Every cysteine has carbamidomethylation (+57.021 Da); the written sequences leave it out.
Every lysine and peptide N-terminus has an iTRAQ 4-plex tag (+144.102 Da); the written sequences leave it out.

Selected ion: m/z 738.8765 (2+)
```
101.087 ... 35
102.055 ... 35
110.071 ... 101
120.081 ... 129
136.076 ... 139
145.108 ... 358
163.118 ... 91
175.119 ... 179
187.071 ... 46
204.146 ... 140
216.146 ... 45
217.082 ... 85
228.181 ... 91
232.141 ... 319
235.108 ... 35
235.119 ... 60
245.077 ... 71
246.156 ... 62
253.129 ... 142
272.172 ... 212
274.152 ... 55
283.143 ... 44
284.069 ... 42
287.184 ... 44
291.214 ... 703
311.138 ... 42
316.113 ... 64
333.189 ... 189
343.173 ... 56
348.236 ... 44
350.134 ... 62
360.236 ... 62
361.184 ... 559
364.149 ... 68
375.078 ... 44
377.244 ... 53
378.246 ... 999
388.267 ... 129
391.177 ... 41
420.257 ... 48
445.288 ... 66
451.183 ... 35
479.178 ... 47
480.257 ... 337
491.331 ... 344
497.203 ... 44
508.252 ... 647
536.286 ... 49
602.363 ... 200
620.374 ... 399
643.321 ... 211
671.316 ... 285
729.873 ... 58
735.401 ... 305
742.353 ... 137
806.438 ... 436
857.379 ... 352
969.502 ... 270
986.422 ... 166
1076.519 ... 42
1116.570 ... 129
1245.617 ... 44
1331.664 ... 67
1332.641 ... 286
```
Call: SEFYADEISK (confidence 99%)
PTMs: only the fixed ones | Calculated monoisotopic mass: 1475.7388 Da | Mass error: -0.2 ppm | Backbone bonds with an ion: 9 of 9 | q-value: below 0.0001 | Observed mass: 1475.738 Da | Residues whose order the peaks leave open: none
Explained peaks: E immonium (102.055); F immonium (120.081); Y immonium (136.076); whole tag (145.108); internal AD (187.071); a1 (204.146); internal DE-CO (217.082); b1 (232.141); internal YA (235.108); internal DE (245.077); internal FY-CO (283.143); y1 (291.214); internal FY (311.138); internal ADE (316.113); a2 (333.189); b2-H2O (343.173); internal YAD (350.134); y2-H2O (360.236); b2 (361.184); y2 (378.246); internal YADE (479.178); a3 (480.257); y3 (491.331); internal FYAD (497.203); b3 (508.252); y4-H2O (602.363); y4 (620.374); a4 (643.321); b4 (671.316); p-H2O++ (729.873); y5 (735.401); b5 (742.353); y6 (806.438); b6 (857.379); y7 (969.502); b7 (986.422); y8 (1116.570); y9 (1245.617)

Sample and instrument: The analysed material came from Mus musculus. The sample: material: sperm; itraq mix: Cmtm4 knockout and wild type. Cleaved with trypsin. Data were collected on Q Exactive.